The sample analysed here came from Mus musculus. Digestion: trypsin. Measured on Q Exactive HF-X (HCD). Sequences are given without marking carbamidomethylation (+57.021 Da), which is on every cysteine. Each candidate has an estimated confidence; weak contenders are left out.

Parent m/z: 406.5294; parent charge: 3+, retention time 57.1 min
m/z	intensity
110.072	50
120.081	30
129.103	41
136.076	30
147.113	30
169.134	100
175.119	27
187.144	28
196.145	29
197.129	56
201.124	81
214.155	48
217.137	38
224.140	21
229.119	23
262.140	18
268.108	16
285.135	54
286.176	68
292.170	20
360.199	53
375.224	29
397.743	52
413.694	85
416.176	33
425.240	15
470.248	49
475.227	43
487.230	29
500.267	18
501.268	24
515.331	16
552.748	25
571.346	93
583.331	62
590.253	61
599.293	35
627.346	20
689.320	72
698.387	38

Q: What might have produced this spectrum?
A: LMFHVDN(+0.98)GAGR
How sure: very high

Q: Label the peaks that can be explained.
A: 110.072 is imm. H | 120.081 is imm. F | 175.119 is y1 | 217.137 is a2 | 360.199 is y4 | 413.694 is y8(2+) | 416.176 is int(MFH) | 475.227 is y5 | 487.230 is y9(2+) | 552.748 is y10(2+) | 590.253 is y6 | 689.320 is y7